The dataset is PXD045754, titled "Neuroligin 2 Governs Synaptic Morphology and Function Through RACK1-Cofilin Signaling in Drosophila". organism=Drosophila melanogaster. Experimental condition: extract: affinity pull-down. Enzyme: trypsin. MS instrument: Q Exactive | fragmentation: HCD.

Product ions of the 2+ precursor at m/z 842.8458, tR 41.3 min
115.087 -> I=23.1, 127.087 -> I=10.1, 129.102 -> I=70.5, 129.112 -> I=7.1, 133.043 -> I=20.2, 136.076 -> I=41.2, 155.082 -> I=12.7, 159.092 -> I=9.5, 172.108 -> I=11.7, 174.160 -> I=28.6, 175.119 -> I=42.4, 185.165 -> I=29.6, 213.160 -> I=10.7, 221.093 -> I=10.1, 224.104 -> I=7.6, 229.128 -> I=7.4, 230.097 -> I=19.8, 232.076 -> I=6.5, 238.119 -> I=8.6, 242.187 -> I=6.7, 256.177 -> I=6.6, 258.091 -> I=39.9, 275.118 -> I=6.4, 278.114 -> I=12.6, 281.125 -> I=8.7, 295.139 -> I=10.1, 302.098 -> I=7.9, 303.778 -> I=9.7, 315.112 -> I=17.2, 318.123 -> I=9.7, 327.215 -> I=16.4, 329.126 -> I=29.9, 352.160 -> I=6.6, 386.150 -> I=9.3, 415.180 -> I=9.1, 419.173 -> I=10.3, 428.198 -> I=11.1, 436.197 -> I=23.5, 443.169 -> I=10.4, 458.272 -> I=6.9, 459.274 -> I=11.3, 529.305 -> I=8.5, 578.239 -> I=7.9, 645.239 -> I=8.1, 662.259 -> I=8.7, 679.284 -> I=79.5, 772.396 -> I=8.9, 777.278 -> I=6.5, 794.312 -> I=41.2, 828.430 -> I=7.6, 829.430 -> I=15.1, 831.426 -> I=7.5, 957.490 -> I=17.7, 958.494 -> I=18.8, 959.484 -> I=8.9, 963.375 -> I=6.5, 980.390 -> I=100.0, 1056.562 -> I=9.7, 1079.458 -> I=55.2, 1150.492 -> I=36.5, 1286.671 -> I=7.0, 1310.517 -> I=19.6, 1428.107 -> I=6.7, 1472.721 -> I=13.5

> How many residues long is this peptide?
Peptide length = 14 residues.

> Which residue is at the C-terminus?
That is arginine (R).

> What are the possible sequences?
YGGPC[Carbamidomethyl]AVWDNETC[Carbamidomethyl]R
Posterior probability: 0.99
Not ruled out: n/a

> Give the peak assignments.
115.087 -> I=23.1 [?], 127.087 -> I=10.1 [GP-CO internal], 129.102 -> I=70.5 [?], 129.112 -> I=7.1 [immonium R], 133.043 -> I=20.2 [immonium C(cam)], 136.076 -> I=41.2 [immonium Y], 155.082 -> I=12.7 [GP internal], 159.092 -> I=9.5 [immonium W], 172.108 -> I=11.7 [?], 174.160 -> I=28.6 [?], 175.119 -> I=42.4 [y1], 185.165 -> I=29.6 [?], 213.160 -> I=10.7 [?], 221.093 -> I=10.1 [b2], 224.104 -> I=7.6 [?], 229.128 -> I=7.4 [?], 230.097 -> I=19.8 [PC[Carbamidomethyl]-CO internal], 232.076 -> I=6.5 [C[Carbamidomethyl]A internal], 238.119 -> I=8.6 [?], 242.187 -> I=6.7 [?], 256.177 -> I=6.6 [?], 258.091 -> I=39.9 [PC[Carbamidomethyl] internal], 275.118 -> I=6.4 [?], 278.114 -> I=12.6 [b3], 281.125 -> I=8.7 [?], 295.139 -> I=10.1 [?], 302.098 -> I=7.9 [?], 303.778 -> I=9.7 [?], 315.112 -> I=17.2 [GPC[Carbamidomethyl] internal], 318.123 -> I=9.7 [y2-NH3], 327.215 -> I=16.4 [?], 329.126 -> I=29.9 [PC[Carbamidomethyl]A internal], 352.160 -> I=6.6 [?], 386.150 -> I=9.3 [GPC[Carbamidomethyl]A internal], 415.180 -> I=9.1 [?], 419.173 -> I=10.3 [y3-NH3], 428.198 -> I=11.1 [PC[Carbamidomethyl]AV internal], 436.197 -> I=23.5 [y3], 443.169 -> I=10.4 [?], 458.272 -> I=6.9 [?], 459.274 -> I=11.3 [?], 529.305 -> I=8.5 [?], 578.239 -> I=7.9 [?], 645.239 -> I=8.1 [?], 662.259 -> I=8.7 [y5-NH3], 679.284 -> I=79.5 [y5], 772.396 -> I=8.9 [?], 777.278 -> I=6.5 [y6-NH3], 794.312 -> I=41.2 [y6], 828.430 -> I=7.6 [?], 829.430 -> I=15.1 [?], 831.426 -> I=7.5 [?], 957.490 -> I=17.7 [?], 958.494 -> I=18.8 [?], 959.484 -> I=8.9 [?], 963.375 -> I=6.5 [?], 980.390 -> I=100.0 [y7], 1056.562 -> I=9.7 [?], 1079.458 -> I=55.2 [y8], 1150.492 -> I=36.5 [y9], 1286.671 -> I=7.0 [?], 1310.517 -> I=19.6 [y10], 1428.107 -> I=6.7 [?], 1472.721 -> I=13.5 [?]